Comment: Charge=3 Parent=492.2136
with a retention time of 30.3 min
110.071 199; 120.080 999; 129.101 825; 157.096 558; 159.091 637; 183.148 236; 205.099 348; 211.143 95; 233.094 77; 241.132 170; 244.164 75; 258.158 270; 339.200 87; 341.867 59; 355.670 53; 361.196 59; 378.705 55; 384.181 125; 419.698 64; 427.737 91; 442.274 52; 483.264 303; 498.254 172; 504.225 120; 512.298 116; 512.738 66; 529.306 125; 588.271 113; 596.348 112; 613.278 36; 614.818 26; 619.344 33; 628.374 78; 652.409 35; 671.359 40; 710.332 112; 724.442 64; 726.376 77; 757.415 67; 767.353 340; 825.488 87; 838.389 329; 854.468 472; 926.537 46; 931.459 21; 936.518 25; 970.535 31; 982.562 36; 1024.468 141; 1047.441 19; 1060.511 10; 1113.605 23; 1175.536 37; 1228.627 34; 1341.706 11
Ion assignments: y2 (361.196), y3 (498.254), y4 (613.278), y5 (710.332), y5^2 (355.670), y6 (767.353), y6^2 (384.181), y7 (838.389), y7^2 (419.698), y8 (1024.468), y8^2 (512.738), b2 (233.094), y8-17^2 (504.225), a2 (205.099), imm(H) (110.071), imm(W) (159.091)
Peptide: TMSMWAGPDHWR (high, 99%)
PTMs: none | Molecular formula: C65H91N19O17S2 | Precursor error: -6.2 ppm | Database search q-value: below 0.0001 | Organism: Homo sapiens | Stretches of unproven order: T1-M2, S3-M4, W11-R12

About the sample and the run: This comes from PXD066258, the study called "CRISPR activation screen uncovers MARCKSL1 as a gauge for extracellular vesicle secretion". The origin of the sample is Homo sapiens. The sample was digested using trypsin. Frag. method: HCD.